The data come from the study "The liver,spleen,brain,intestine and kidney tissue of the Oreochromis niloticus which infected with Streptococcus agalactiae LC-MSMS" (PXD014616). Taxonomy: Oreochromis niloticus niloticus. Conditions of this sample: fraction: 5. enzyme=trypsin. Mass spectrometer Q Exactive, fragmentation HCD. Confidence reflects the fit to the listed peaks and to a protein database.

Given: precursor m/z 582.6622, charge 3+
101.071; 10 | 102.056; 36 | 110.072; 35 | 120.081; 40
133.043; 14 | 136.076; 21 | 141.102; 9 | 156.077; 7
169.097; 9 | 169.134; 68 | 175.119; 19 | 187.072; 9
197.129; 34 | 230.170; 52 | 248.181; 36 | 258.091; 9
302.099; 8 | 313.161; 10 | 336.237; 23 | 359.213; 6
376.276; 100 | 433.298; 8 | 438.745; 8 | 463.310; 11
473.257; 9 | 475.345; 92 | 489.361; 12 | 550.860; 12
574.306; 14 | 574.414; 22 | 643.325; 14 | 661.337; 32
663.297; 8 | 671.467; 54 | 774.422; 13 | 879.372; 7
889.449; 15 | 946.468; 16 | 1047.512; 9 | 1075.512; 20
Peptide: (+229.16)-ENTSLN(+0.98)GEPVVK(+229.16)
Match probability: 99%
Runners-up: none found
Molecular formula: C70[13C]8H130N16[15N]2O26
Theoretical neutral mass: 1744.9613 Da
Precursor error: +2.0 ppm
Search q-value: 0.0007
From protein: Adenylosuccinate synthetase (adssl, A0A669DXK1)
Position in protein: 58-69
Species: Oreochromis niloticus
Neutral mass: 1744.965 Da
What each peak is:
ion	m/z
y1	376.28
y2	475.35
y3	574.41
y4	671.47
y4++	336.24
b1	359.21
b2	473.26
b3	574.31
b4	661.34
b5	774.42
b6	889.45
b7	946.47
b8	1075.51
b4-H2O	643.33
a8	1047.51
int PV-CO	169.13
int GE	187.07
int PV	197.13
int N(+0.98)GE	302.10
E immonium	102.06
tag ion	230.17